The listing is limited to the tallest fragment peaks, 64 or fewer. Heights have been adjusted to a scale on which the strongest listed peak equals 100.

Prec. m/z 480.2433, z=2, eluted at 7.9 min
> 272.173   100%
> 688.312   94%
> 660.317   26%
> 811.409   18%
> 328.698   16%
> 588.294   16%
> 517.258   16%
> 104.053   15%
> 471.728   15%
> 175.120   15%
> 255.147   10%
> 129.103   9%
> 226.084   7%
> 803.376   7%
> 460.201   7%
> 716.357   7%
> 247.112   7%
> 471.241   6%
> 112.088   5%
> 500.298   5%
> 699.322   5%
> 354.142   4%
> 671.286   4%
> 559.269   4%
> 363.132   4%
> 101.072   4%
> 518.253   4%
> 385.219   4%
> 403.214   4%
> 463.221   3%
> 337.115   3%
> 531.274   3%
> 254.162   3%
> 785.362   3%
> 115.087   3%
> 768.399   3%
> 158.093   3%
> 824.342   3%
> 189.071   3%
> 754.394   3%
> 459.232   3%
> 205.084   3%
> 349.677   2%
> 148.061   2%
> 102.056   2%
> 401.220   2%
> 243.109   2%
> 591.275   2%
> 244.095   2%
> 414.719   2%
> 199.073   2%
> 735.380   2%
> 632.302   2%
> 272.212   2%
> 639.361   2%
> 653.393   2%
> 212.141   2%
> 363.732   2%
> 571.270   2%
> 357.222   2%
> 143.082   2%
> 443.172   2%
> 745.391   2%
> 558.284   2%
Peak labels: [(272.173, "y2"), (688.312, "b6"), (660.317, "a6"), (811.409, "y7-NH3"), (328.698, "y5^2"), (104.053, "immonium M"), (471.728, "precursor-NH3^2"), (175.120, "y1"), (255.147, "y2-NH3"), (460.201, "b4"), (471.241, "precursor-H2O^2"), (112.088, "immonium R-NH3"), (671.286, "b6-NH3"), (559.269, "b5"), (385.219, "int. RVE"), (531.274, "a5"), (254.162, "y2-H2O"), (785.362, "b7"), (158.093, "y1-NH3"), (189.071, "b2"), (754.394, "y6-NH3"), (102.056, "immonium E"), (401.220, "y3"), (414.719, "y7^2"), (639.361, "y5-NH3"), (443.172, "b4-NH3")]
ID: MGDRVEPR (confidence 99%)
Modified residues: none; Monoisotopic mass: 958.4654 Da; Precursor mass error: +6.9 ppm; Explained intensity: 71%; Bonds covered: 7 of 7; Peptide ends: one end was not made by the enzyme; Order taken from the database: none

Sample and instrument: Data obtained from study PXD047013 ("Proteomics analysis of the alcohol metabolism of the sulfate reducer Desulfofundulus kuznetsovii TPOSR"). Taxonomy: Desulfofundulus sp. TPOSR. Experimental condition: strain: TPOSR (DSM 110707); genome: GCF_011393055.1; material: cells; treatment: methanol (20 mM) as electron donor; time: mid-exponential phase. Digestion was done with trypsin. For these measurements the instrument was Orbitrap Exploris 480 and fragmentation was done by HCD.